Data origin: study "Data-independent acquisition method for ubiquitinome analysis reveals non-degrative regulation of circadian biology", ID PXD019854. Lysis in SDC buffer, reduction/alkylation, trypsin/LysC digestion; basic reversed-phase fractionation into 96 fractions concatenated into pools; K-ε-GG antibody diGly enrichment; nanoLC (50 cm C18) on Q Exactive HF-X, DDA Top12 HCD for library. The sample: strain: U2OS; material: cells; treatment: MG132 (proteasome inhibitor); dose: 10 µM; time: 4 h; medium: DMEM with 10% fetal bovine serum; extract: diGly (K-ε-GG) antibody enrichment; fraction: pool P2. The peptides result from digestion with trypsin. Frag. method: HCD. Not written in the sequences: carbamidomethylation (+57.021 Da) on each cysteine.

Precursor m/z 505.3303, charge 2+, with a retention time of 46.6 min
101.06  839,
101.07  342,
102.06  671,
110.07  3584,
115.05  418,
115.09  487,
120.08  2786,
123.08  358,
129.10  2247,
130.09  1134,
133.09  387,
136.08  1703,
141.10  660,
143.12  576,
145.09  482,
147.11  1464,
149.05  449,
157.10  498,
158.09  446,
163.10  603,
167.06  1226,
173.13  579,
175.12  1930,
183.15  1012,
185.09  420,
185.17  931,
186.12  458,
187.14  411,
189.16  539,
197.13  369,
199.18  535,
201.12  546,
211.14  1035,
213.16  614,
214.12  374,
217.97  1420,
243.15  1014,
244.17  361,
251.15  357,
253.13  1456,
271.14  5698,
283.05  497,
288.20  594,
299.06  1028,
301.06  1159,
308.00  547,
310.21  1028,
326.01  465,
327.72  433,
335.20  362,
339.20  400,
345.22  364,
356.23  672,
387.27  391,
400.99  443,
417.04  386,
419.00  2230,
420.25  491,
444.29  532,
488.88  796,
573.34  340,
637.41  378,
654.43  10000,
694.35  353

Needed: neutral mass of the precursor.
From (m/z − 1.00728) × 2 we get 1008.646 Da.

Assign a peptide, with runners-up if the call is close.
{"LK[+114.0429]PLVIGR": "fairly high"}

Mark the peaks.
y1-NH3 158.09, y1 175.12, internal PLV 310.21, y6 2+ 327.72, b2-NH3 339.20, y3 345.22, b2 356.23, y4 444.29, y6-NH3 637.41, y6 654.43

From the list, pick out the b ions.
b2.

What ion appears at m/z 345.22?
m/z 345.22 is due to y3, that is, the last 3 residues (IGR), charge 1+.

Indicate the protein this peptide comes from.
Tigger transposable element-derived protein 5 (TIGD5, Q53EQ6), residues 289 to 296.

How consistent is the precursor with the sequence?
With a calculated m/z of 505.3295, the error comes to +1.6 ppm.